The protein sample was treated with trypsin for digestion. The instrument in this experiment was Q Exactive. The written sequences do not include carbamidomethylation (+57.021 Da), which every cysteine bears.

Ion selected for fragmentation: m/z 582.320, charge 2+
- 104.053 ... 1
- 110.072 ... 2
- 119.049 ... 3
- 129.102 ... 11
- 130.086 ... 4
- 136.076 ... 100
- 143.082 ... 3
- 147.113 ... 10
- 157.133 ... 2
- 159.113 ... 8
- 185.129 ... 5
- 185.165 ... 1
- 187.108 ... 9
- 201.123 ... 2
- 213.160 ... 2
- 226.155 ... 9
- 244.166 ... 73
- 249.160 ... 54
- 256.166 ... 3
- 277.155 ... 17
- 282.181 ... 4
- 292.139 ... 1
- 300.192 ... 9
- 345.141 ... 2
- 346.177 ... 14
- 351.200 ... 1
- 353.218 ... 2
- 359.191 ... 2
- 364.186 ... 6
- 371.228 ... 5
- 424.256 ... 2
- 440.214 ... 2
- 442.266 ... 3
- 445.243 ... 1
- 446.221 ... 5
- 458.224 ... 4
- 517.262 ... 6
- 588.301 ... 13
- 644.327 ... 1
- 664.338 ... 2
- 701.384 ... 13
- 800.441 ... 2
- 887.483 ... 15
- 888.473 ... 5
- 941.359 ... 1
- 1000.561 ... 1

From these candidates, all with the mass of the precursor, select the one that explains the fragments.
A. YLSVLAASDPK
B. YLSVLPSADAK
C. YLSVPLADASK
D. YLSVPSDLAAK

A; YLSVLAASDPK.

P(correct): 0.99
Fragment matches:
136.076,imm Y
244.166,y2
249.160,a2
277.155,b2
887.483,y9
346.177,b3-H2O
701.384,y7
588.301,y6
129.102,y1-H2O
147.113,y1
187.108,int. SV
300.192,int. LSV
226.155,y2-H2O
159.113,int. SV-CO
517.262,y5
364.186,b3
371.228,int. SVLA
446.221,y4
185.129,int. LA
282.181,int. LSV-H2O
130.086,y1-NH3
256.166,int. LAA
143.082,int. AA
157.133,int. LA-CO
201.123,int. LS
213.160,int. VL
800.441,y8
359.191,y3
345.141,int. AASD
351.200,y7^2
185.165,int. VL-CO
1000.561,y10
445.243,b4-H2O